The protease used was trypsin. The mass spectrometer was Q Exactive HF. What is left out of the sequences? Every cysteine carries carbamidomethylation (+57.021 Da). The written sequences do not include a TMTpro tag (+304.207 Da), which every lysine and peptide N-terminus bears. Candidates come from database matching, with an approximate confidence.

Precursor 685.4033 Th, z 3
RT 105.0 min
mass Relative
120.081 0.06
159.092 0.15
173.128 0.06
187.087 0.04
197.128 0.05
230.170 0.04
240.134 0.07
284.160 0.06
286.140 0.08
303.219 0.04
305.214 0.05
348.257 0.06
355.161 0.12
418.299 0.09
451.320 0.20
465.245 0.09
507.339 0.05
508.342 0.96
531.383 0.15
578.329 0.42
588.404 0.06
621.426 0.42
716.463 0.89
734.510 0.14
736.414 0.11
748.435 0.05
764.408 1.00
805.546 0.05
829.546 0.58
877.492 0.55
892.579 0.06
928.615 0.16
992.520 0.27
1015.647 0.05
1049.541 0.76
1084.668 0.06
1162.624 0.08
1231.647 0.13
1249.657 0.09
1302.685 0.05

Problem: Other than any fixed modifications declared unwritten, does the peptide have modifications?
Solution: No modifications to list.

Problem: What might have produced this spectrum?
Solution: CIWIDGLSALLGK
Confidence in the match: 0.99
Lower-ranked matches: none in contention

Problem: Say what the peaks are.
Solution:
ion	m/z
b3	764.408
y2	508.342
b6	1049.541
b4	877.492
b2	578.329
y3	621.426
b5	992.520
y1	451.320
immonium W	159.092
y4	734.510
b8-H2O	1231.647
a3	736.414
b1	465.245
b8	1249.657
int. IDG	286.140
b7	1162.624
y6	892.579
intact tag	305.214
y5	805.546
b9-H2O	1302.685

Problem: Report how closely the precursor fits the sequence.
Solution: Using the theoretical m/z of 685.4036, one obtains an error of -0.5 ppm.

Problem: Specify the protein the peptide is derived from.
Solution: Engulfment and cell motility 2 (Elmo2, A0A8I6G6K9), residues 670 to 682.

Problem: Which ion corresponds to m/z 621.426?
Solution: The peak at m/z 621.426 belongs to y3, i.e. the last 3 residues (LGK), charge 1+.

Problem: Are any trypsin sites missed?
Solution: Missed cleavages: none.